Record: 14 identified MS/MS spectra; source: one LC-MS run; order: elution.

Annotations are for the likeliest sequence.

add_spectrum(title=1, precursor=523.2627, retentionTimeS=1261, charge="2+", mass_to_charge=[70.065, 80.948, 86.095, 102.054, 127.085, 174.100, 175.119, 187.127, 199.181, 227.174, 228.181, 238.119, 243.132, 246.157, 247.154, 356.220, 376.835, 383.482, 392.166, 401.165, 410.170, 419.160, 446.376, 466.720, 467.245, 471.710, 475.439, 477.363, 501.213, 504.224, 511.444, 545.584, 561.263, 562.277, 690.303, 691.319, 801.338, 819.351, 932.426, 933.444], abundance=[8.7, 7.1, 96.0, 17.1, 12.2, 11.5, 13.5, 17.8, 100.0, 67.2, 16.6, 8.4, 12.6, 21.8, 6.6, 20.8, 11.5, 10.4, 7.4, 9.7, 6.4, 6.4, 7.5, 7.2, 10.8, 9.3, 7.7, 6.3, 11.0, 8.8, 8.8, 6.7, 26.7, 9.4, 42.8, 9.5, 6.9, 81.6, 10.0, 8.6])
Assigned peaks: 175.119 y_1, 246.157 y_2, 561.263 y_5, 690.303 y_6, 819.351 y_7, 410.170 y_7²⁺, 932.426 y_8, 466.720 y_8²⁺, 227.174 b_2, 356.220 b_3, 801.338 y_7-H2O, 401.165 y_7-H2O²⁺, 467.245 b_4-H2O, 199.181 a_2, 243.132 internal LE, 86.095 Imm-L/I, 102.054 Imm-E
Candidate sequences:
1. ILEEGEEAR [99%]
Modified residues: none | Chemical formula: C43H72N12O18 | Share of listed intensity explained: 72% | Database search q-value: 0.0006 | Measured neutral mass: 1044.511 Da

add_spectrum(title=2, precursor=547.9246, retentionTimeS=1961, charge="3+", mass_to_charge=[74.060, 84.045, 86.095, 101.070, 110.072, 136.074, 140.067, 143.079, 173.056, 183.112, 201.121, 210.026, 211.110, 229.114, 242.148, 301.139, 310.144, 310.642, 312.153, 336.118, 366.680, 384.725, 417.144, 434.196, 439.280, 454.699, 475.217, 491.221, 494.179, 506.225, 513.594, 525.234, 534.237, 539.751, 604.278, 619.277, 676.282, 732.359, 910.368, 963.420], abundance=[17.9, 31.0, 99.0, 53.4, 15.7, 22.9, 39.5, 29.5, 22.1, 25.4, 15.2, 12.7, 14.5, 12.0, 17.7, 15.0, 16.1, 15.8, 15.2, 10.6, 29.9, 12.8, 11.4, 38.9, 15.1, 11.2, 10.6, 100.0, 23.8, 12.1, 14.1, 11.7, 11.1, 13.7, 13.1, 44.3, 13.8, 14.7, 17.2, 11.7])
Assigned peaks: 434.196 y_4, 491.221 y_5, 619.277 y_6, 310.144 y_6²⁺, 732.359 y_7, 366.680 y_7²⁺, 534.237 y_10²⁺, 229.114 b_2, 910.368 b_9, 301.139 y_6-H2O²⁺, 525.234 y_10-H2O²⁺, 604.278 y_12-H2O²⁺, 211.110 b_2-H2O, 312.153 b_3-H2O, 201.121 a_2, 173.056 internal GD, 242.148 internal LQ, 336.118 internal YGD, 74.060 Imm-T, 84.045 Imm-E-H2O, 86.095 Imm-L/I, 101.070 Imm-Q, 136.074 Imm-Y
Candidate sequences:
1. EVTSTGYGDLQGGSDR [90%]
Modified residues: none | Chemical formula: C66H104N20O29 | Share of listed intensity explained: 69% | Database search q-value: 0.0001 | Measured neutral mass: 1640.752 Da

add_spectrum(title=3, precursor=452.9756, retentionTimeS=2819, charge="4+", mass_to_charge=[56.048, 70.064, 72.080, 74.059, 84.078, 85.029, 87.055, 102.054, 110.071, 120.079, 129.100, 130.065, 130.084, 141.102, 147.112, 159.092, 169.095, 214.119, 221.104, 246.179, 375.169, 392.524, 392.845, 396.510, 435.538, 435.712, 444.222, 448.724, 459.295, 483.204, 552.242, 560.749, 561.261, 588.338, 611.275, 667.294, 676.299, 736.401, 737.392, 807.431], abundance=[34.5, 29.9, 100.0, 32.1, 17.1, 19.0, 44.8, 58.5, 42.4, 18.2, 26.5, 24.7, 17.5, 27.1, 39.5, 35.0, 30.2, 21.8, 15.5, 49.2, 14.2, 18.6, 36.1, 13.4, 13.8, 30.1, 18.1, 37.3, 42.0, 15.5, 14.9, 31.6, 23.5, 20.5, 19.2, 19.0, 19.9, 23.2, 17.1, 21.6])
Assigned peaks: 147.112 y_1, 74.059 y_1²⁺, 246.179 y_2, 459.295 y_4, 588.338 y_5, 375.169 b_6²⁺, 560.749 b_9²⁺, 611.275 b_10²⁺, 129.100 y_1-H2O, 130.084 y_1-NH3, 221.104 b_2-CH4SO, 552.242 b_9-NH3²⁺, 214.119 internal NV, 72.080 Imm-V, 87.055 Imm-N, 102.054 Imm-E, 110.071 Imm-H, 159.092 Imm-W
Candidate sequences:
1. M[+15.9949]HDIVHWQGTENVVK [90%]
Modified residues: oxidation on M1 | Chemical formula: C79H121N23O24S | Share of listed intensity explained: 55% | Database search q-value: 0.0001 | Measured neutral mass: 1807.873 Da

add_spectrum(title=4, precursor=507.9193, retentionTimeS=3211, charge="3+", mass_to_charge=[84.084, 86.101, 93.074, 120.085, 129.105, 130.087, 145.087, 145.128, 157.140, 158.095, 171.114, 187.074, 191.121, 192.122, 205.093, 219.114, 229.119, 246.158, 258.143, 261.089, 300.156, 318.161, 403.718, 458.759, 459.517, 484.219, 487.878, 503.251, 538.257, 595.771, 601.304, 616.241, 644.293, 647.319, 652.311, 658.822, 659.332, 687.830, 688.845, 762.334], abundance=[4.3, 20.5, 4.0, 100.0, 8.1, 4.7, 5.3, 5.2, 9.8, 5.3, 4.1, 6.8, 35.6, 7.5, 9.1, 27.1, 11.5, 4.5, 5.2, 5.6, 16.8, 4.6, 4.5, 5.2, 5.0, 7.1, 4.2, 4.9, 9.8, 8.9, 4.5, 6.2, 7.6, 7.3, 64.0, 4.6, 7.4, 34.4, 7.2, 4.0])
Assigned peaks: 647.319 y_5, 538.257 y_9²⁺, 595.771 y_10²⁺, 652.311 y_11²⁺, 687.830 y_12²⁺, 258.143 y_2-NH3
Candidate sequences:
1. FALDALEDKDEQK [90%]
Modified residues: none | Chemical formula: C66H104N16O25 | Share of listed intensity explained: 26% | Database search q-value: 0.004 | Measured neutral mass: 1520.736 Da

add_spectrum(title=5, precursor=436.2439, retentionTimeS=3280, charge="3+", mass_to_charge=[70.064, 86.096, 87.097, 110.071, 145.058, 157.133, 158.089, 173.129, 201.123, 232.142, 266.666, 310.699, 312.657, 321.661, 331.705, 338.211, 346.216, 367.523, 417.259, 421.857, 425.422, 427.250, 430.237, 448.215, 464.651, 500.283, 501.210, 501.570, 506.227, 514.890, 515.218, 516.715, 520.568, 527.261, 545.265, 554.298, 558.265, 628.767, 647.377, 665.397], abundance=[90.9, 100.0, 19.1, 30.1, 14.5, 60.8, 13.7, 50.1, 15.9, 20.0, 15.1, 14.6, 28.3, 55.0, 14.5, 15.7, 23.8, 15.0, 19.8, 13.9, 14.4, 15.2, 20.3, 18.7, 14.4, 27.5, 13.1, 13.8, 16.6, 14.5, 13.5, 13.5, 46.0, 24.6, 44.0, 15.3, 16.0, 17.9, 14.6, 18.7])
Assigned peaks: 232.142 y_2, 448.215 y_4, 545.265 y_5, 321.661 y_6²⁺, 201.123 b_2, 665.397 b_6, 158.089 y_1-NH3, 527.261 y_5-H2O, 312.657 y_6-H2O²⁺, 647.377 b_6-H2O, 173.129 a_2, 430.237 precursor-H2O³⁺, 70.064 Imm-P, 86.096 Imm-L/I, 110.071 Imm-H
Candidate sequences:
1. SLLHLTPPTDGR [90%]
Modified residues: none | Chemical formula: C57H95N17O18 | Share of listed intensity explained: 53% | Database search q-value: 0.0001 | Measured neutral mass: 1305.710 Da

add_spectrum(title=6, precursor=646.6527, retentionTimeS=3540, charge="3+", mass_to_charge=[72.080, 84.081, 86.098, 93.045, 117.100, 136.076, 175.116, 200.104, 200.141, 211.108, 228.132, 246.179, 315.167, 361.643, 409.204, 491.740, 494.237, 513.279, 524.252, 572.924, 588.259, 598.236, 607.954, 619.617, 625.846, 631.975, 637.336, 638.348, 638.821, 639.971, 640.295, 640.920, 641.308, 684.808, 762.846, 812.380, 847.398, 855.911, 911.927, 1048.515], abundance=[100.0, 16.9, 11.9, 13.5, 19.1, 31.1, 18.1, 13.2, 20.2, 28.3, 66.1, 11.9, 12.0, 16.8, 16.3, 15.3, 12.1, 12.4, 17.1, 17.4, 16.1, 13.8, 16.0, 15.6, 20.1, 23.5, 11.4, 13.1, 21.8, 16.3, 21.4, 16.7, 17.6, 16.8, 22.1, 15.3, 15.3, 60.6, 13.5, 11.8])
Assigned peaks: 175.116 y_1, 409.204 y_6²⁺, 684.808 y_11²⁺, 762.846 y_13²⁺, 812.380 y_14²⁺, 855.911 y_15²⁺, 228.132 b_2, 315.167 b_3, 847.398 y_15-NH3²⁺, 211.108 b_2-NH3, 200.141 a_2, 72.080 Imm-V, 86.098 Imm-L/I
Candidate sequences:
1. VQSVGVFMGSEREELDR [90%]
Modified residues: none | Chemical formula: C81H132N24O29S | Share of listed intensity explained: 48% | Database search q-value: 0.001 | Measured neutral mass: 1936.936 Da

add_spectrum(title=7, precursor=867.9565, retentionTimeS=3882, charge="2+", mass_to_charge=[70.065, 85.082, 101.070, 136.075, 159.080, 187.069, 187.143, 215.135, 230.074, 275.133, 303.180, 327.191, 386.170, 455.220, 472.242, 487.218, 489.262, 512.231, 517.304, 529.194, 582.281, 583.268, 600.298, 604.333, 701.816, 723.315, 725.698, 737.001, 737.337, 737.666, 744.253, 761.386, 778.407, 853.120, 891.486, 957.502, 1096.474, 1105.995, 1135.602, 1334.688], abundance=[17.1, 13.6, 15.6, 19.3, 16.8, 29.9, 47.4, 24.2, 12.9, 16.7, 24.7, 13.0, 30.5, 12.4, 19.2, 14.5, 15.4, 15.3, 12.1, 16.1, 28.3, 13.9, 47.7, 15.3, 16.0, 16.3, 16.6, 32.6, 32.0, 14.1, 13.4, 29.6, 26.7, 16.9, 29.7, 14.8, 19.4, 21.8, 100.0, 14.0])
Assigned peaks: 303.180 y_2, 517.304 y_4, 604.333 y_5, 778.407 y_7, 891.486 y_8, 1135.602 y_10, 1334.688 y_12, 215.135 b_2, 472.242 b_5, 600.298 b_6, 957.502 b_9, 761.386 y_7-NH3, 582.281 b_6-H2O, 583.268 b_6-NH3, 187.143 a_2, 187.069 internal GE, 70.065 Imm-P, 101.070 Imm-Q
Candidate sequences:
1. TIGEAQPFLSSSTLQR [99%]
Modified residues: none | Chemical formula: C75H123N21O26 | Share of listed intensity explained: 56% | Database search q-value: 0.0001 | Measured neutral mass: 1733.898 Da

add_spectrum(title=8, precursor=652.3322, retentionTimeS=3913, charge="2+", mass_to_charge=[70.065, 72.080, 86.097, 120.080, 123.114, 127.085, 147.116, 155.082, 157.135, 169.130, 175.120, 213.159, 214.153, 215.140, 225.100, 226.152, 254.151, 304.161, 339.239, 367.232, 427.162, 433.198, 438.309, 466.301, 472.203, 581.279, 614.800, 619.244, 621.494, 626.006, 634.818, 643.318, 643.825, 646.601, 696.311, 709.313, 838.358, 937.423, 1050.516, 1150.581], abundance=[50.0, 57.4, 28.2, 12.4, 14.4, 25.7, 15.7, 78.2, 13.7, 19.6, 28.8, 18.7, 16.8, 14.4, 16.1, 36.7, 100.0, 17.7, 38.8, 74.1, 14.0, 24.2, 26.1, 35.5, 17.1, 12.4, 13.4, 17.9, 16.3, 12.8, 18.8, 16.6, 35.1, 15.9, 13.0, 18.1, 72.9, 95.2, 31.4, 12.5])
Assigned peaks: 175.120 y_1, 304.161 y_2, 433.198 y_3, 709.313 y_5, 838.358 y_6, 937.423 y_7, 1050.516 y_8, 155.082 b_2, 254.151 b_3, 367.232 b_4, 466.301 b_5, 127.085 a_2, 226.152 a_3, 339.239 a_4, 438.309 a_5, 643.318 precursor-H2O²⁺, 643.825 precursor-NH3²⁺, 213.159 internal VL, 70.065 Imm-P, 72.080 Imm-V, 86.097 Imm-L/I, 120.080 Imm-F
Candidate sequences:
1. GPVLVEEFEER [99%]
Modified residues: none | Chemical formula: C58H90N14O20 | Share of listed intensity explained: 77% | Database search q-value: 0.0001 | Measured neutral mass: 1302.650 Da

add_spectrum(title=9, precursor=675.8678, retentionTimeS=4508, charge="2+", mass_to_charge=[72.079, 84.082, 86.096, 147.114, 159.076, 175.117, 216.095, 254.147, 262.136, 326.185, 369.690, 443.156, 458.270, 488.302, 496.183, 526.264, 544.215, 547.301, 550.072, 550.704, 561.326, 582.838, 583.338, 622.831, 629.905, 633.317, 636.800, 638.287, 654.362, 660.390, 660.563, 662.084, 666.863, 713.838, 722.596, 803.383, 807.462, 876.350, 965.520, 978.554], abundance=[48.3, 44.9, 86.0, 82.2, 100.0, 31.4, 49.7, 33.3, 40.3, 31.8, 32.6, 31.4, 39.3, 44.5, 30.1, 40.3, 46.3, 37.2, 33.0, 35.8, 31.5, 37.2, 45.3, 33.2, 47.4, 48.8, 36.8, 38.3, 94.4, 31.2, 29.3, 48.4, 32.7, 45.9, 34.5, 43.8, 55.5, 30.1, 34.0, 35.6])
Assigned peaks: 147.114 y_1, 262.136 y_2, 488.302 y_4, 965.520 y_8, 216.095 b_2, 72.079 Imm-V, 86.096 Imm-L/I
Candidate sequences:
1. NTAVNLSYILDK [90%]
Modified residues: none | Chemical formula: C60H99N15O20 | Share of listed intensity explained: 22% | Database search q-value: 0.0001 | Measured neutral mass: 1349.721 Da

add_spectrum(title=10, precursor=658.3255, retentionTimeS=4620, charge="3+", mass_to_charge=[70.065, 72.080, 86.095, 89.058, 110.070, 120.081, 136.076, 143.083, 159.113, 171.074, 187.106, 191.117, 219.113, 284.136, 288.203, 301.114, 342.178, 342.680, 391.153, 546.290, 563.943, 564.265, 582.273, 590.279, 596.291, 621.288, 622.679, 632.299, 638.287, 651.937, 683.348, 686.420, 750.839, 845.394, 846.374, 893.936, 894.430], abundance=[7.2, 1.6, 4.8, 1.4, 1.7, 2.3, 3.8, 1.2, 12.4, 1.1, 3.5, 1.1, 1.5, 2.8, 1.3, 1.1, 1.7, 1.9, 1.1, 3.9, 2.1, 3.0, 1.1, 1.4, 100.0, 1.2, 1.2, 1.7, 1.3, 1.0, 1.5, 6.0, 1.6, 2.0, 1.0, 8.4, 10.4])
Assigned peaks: 288.203 y_2, 546.290 y_4, 683.348 y_5, 342.178 y_5²⁺, 563.943 y_13³⁺, 893.936 y_14²⁺, 596.291 y_14³⁺, 187.106 b_2, 159.113 a_2, 70.065 Imm-P, 72.080 Imm-V, 86.095 Imm-L/I, 110.070 Imm-H, 120.081 Imm-F, 136.076 Imm-Y, 894.430 y_14²⁺ isotope
Candidate sequences:
1. SVPPWQEVGFYHEELR [90%]
Modified residues: none | Chemical formula: C92H129N23O26 | Share of listed intensity explained: 82% | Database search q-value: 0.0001 | Measured neutral mass: 1971.955 Da

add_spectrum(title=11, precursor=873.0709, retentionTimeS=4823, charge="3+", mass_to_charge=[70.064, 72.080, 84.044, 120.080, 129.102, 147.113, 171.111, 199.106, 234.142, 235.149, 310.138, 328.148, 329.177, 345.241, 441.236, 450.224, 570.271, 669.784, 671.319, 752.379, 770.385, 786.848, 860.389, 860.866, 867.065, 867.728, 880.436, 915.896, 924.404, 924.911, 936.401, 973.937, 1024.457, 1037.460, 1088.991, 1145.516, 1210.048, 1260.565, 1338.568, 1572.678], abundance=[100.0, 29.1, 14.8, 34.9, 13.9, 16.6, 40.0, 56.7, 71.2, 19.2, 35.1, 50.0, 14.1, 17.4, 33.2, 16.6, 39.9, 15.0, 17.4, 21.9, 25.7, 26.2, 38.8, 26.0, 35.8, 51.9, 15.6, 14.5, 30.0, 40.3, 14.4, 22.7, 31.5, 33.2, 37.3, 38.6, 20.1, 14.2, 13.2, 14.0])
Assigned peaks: 147.113 y_1, 234.142 y_2, 450.224 y_4, 936.401 y_8, 1037.460 y_9, 1338.568 y_12, 669.784 y_12²⁺, 1572.678 y_14, 786.848 y_14²⁺, 860.389 y_15²⁺, 924.404 y_16²⁺, 973.937 y_17²⁺, 1024.457 y_18²⁺, 1088.991 y_19²⁺, 1145.516 y_20²⁺, 1210.048 y_21²⁺, 1260.565 y_22²⁺, 199.106 b_2, 328.148 b_3, 441.236 b_4, 570.271 b_5, 671.319 b_6, 770.385 b_7, 129.102 y_1-H2O, 915.896 y_16-NH3²⁺, 310.138 b_3-H2O, 752.379 b_7-H2O, 880.436 b_8-H2O, 171.111 a_2, 867.065 precursor-H2O³⁺, 70.064 Imm-P, 72.080 Imm-V, 84.044 Imm-E-H2O, 120.080 Imm-F, 924.911 y_16²⁺ isotope
Candidate sequences:
1. PTELETVQFSFSDVTGHEYTDSK [99%]
Modified residues: none | Chemical formula: C115H169N27O43 | Share of listed intensity explained: 89% | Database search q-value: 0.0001 | Measured neutral mass: 2616.191 Da

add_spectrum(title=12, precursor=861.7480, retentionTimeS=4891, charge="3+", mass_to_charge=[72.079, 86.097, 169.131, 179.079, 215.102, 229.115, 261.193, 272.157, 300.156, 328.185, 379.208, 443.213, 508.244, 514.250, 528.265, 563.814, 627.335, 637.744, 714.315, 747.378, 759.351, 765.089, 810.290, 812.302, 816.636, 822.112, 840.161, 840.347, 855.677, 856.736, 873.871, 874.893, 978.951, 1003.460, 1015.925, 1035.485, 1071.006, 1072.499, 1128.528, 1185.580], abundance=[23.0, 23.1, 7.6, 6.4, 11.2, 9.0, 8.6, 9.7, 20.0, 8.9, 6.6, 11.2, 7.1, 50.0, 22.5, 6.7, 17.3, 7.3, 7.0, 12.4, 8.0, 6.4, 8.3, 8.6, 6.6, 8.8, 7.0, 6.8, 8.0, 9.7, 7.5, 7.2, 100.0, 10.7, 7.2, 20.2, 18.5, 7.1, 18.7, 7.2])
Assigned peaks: 379.208 y_3, 508.244 y_4, 747.378 y_7, 873.871 y_16²⁺, 978.951 y_18²⁺, 1035.485 y_19²⁺, 1071.006 y_20²⁺, 1128.528 y_21²⁺, 215.102 b_2, 328.185 b_3, 443.213 b_4, 514.250 b_5, 627.335 b_6, 300.156 internal IDA, 528.265 internal PITES, 72.079 Imm-V, 86.097 Imm-L/I
Candidate sequences:
1. VDIDALPITESDDSDHLPAAEGFR [90%]
Modified residues: none | Chemical formula: C111H171N29O42 | Share of listed intensity explained: 68% | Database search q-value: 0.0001 | Measured neutral mass: 2582.222 Da

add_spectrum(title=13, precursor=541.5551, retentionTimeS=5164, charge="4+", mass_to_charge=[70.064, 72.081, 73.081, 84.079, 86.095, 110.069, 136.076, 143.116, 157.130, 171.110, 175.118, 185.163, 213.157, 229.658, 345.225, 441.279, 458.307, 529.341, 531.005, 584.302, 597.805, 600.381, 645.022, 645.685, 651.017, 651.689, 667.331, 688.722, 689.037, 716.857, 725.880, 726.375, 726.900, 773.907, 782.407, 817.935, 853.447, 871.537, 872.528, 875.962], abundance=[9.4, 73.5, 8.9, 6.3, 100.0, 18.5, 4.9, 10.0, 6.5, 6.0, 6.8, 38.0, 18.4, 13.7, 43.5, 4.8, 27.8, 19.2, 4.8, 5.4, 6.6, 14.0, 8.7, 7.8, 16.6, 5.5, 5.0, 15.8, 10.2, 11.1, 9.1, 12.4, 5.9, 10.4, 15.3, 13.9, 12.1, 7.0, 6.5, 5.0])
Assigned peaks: 175.118 y_1, 345.225 y_3, 458.307 y_4, 229.658 y_4²⁺, 529.341 y_5, 600.381 y_6, 871.537 y_9, 875.962 y_16²⁺, 584.302 y_16³⁺, 651.017 y_18³⁺, 688.722 y_19³⁺, 213.157 b_2, 725.880 b_13²⁺, 782.407 b_14²⁺, 817.935 b_15²⁺, 853.447 b_16²⁺, 441.279 y_4-NH3, 716.857 b_13-H2O²⁺, 185.163 a_2, 72.081 Imm-V, 86.095 Imm-L/I, 110.069 Imm-H, 136.076 Imm-Y, 726.375 b_13²⁺ isotope
Candidate sequences:
1. VLVTHYDLDHVGTLAALGLR [99%]
Modified residues: none | Chemical formula: C98H159N27O28 | Share of listed intensity explained: 81% | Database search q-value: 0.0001 | Measured neutral mass: 2162.191 Da

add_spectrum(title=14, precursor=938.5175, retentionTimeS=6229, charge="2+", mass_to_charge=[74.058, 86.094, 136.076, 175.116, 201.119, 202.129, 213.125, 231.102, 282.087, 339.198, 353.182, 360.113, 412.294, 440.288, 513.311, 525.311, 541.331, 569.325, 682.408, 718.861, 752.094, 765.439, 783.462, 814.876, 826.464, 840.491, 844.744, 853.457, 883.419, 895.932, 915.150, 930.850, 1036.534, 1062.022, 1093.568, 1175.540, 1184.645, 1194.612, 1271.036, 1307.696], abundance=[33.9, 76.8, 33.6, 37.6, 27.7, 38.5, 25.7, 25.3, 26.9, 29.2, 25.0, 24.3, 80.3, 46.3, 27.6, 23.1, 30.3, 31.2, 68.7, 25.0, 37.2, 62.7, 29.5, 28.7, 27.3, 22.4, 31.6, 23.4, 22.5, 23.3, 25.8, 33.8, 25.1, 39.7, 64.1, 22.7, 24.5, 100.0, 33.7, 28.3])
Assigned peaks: 1036.534 y_9, 1093.568 y_10, 1194.612 y_11, 1307.696 y_12, 718.861 y_13²⁺, 853.457 y_16²⁺, 440.288 b_5, 569.325 b_6, 682.408 b_7, 783.462 b_8, 840.491 b_9, 765.439 b_8-H2O, 541.331 a_6, 86.094 Imm-L/I
Candidate sequences:
1. LGIGVELTGVPFNTMLSK [90%]
Modified residues: none | Chemical formula: C85H142N20O25S | Share of listed intensity explained: 44% | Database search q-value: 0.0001 | Measured neutral mass: 1875.020 Da

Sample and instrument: Organism(s): Haloferax mediterranei ATCC 33500. Experimental condition: strain: R-4 (ATCC 33500); material: membrane fraction (detergent micelles); genotype: wild type; treatment: anaerobic with 50 mM nitrate (denitrifying); time: 6 days anaerobic incubation; medium: 20% salt water with 0.5% yeast extract; extract: Triton X-100 solubilised membrane proteins; method: reversed-phase peptide LC, positive ESI QTOF, Auto MS/MS. For digestion, trypsin was used. Fragmented by CID.